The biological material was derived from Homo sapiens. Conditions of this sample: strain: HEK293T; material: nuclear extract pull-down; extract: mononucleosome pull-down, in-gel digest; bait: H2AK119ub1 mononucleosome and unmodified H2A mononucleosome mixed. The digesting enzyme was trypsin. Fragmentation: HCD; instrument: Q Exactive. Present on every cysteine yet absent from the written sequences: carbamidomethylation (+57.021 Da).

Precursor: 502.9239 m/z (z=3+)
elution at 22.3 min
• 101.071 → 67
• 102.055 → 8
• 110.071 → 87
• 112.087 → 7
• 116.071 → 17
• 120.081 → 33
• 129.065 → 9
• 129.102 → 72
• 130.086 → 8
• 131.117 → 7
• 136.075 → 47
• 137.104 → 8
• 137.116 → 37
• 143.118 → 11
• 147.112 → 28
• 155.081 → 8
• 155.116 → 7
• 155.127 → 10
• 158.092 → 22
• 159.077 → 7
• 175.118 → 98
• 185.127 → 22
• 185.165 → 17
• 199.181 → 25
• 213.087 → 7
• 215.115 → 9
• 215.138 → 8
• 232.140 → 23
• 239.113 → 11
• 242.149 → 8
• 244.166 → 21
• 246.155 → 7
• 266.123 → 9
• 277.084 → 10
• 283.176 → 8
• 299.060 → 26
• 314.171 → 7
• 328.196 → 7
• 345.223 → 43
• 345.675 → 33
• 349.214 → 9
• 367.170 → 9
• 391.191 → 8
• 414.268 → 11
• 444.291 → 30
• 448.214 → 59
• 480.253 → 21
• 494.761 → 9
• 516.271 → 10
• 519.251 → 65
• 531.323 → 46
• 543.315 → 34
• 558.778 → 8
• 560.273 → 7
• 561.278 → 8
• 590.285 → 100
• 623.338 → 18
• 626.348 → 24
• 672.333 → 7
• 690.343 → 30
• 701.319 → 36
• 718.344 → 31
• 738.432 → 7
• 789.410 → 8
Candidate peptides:
1) KTALEM[+15.9949]VQAAGTDR	99%
Mods: oxidation on M6; Formula: C61H107N19O23S; Mass error: -0.6 ppm; Backbone bonds with an ion: 9 of 13; Neutral mass: 1505.750 Da; Order not shown by the fragments: K1-L4, T12-D13
Identified fragments:
y(6)	590.285
y(1)	175.118
imm Q	101.071
y(5)	519.251
y(4)	448.214
y(7)-NH3	701.319
b(5)	543.315
b(6)++	345.675
y(7)	718.344
b(6)	690.343
b(6)-CH4SO	626.348
y(1)-NH3	158.092
b(4)	414.268
b(9)++	494.761
b(7)	789.410
y(3)	391.191
b(11)++	558.778
b(3)-H2O	283.176
imm E	102.055
imm R-NH3	112.087
int ALE	314.171
b(6)-H2O	672.333